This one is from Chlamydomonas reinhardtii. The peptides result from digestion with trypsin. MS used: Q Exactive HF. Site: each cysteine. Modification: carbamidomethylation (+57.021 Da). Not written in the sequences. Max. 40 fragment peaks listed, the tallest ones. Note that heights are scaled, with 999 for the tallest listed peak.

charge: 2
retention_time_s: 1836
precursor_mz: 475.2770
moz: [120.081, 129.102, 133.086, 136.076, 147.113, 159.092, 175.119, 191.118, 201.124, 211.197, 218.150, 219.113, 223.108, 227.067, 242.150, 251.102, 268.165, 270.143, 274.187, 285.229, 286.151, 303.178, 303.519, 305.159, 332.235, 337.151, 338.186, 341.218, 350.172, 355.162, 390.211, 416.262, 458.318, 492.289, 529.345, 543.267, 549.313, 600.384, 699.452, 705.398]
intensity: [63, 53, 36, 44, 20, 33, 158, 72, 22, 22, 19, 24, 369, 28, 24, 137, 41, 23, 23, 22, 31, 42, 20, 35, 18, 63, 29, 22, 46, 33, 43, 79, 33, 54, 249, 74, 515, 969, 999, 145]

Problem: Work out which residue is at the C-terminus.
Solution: Arginine, symbol R.

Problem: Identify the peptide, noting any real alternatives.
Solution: SYVALLQR
Chance of being right: 0.99

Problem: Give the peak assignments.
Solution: 699.452 -> y6, 600.384 -> y5, 223.108 -> a2, 529.345 -> y4, 175.119 -> y1, 251.102 -> b2, 416.262 -> y3, 350.172 -> b3, 136.076 -> imm Y, 303.178 -> y2, 286.151 -> y2-NH3, 242.150 -> internal LQ

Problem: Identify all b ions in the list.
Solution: b2 and b3.

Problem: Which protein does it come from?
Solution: UDP-3-O-acyl-N-acetylglucosamine deacetylase (CHLRE_16g653350v5, A0A2K3CSZ9), residues 213 to 220.

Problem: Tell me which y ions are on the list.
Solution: y1, y2, y3, y4, y5 and y6.

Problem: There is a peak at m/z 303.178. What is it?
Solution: m/z 303.178 is labelled y2, which refers to the last 2 residues (QR), charge 1+.